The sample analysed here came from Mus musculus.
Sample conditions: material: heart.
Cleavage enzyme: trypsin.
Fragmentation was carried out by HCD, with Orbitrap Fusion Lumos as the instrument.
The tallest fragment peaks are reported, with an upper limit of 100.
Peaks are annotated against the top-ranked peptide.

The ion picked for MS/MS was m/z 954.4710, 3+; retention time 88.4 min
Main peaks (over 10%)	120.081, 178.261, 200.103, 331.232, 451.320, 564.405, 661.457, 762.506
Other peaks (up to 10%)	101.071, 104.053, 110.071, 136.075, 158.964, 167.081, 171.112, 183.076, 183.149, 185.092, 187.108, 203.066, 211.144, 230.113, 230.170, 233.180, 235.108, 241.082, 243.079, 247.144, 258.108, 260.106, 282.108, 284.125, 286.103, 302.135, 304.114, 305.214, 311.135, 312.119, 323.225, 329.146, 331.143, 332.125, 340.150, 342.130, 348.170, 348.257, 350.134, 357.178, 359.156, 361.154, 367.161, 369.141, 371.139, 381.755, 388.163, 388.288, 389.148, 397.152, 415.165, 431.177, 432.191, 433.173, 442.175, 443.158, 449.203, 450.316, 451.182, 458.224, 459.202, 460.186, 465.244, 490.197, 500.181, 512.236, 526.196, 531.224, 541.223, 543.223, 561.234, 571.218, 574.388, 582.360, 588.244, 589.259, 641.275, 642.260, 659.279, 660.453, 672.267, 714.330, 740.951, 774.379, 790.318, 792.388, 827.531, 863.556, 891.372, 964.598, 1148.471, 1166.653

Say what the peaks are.
  451.320 y1 +K(+304.21)
  564.405 y2 +I
  661.457 y3 +P
  331.232 y3^2
  762.506 y4 +T
  381.755 y4^2
  863.556 y5 +T
  964.598 y6 +T
  1166.653 y8 +SD
  200.103 b2 +AQ
  331.143 b3 +M
  459.202 b4 +Q
  588.244 b5 +E
  659.279 b6 +A
  790.318 b7 +M
  891.372 b8 +T
  1148.471 b10 +QE
  183.076 b2-17
  442.175 b4-17
  571.218 b5-17
  641.275 b6-18
  642.260 b6-17
  183.149 int PI-28
  187.108 int VS
  203.066 int SD
  211.144 int PI
  230.113 int TQ
  235.108 int FS
  247.144 int VF
  258.108 int QE
  260.106 int QM
  284.125 int VSD-18
  286.103 int SDT-18
  302.135 int VSD
  304.114 int SDT
  311.135 int QEA-18
  329.146 int QEA
  332.125 int EAM
  350.134 int FSD
  357.178 int QEV
  359.156 int TQE
  361.154 int MTQ
  371.139 int MQE-18
  388.163 int QMQ
  389.148 int MQE
  431.177 int EVSD
  432.191 int AMTQ
  433.173 int EAMT
  449.203 int SDVF
  451.182 int FSDT
  458.224 int TQEV
  460.186 int MQEA
  490.197 int MTQE
  101.071 immonium Q
  104.053 immonium M
  120.081 immonium F
  305.214 whole tag

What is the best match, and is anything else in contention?
AQMQEAMTQEVSDVFSDTTTPIK(+304.21), 99%

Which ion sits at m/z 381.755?
Assignment for m/z 381.755: y4^2, i.e. the last 4 residues (TPIK), charge 2+.

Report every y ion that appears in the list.
y1, y2, y3, y4, y5, y6 and y8.

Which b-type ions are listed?
b2, b3, b4, b5, b6, b7, b8 and b10.

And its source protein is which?
Vinculin (Vcl, Q64727), residues 585 to 607.